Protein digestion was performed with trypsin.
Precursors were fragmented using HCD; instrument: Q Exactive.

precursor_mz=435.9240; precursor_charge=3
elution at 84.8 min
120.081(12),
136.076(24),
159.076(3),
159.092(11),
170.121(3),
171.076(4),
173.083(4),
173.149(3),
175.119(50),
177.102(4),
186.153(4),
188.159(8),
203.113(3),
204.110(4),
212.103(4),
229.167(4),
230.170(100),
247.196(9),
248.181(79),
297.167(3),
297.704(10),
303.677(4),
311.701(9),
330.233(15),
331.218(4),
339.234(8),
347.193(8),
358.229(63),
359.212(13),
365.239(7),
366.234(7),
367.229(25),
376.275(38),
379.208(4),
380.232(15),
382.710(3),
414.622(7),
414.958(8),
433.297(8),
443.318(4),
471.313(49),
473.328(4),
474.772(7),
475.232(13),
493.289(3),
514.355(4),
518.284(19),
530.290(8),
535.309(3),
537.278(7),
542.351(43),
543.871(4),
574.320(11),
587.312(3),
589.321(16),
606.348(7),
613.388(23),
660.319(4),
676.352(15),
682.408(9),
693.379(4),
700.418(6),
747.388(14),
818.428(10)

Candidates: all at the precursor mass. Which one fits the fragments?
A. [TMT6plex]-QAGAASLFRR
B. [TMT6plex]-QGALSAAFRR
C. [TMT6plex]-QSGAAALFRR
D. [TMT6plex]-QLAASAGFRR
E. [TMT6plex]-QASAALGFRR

Best fit: D
Matching the b and y ions to the spectrum gives 4 for A, 4 for B, 5 for C, 14 for D and 5 for E.

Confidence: secure, 99%
Peak annotations:
Imm-F: 120.081
int AS: 159.076
y1: 175.119
whole tag: 230.170
y5^2: 303.677
a1: 330.233
y2: 331.218
y6^2: 347.193
b1: 358.229
y7^2: 382.710
a2: 443.318
b2: 471.313
y9^2: 474.772
a3: 514.355
y4-NH3: 518.284
y4: 535.309
b3: 542.351
y5-NH3: 589.321
y5: 606.348
b4: 613.388
y6-NH3: 676.352
b5-H2O: 682.408
y6: 693.379
b5: 700.418
y7-NH3: 747.388
y8-NH3: 818.428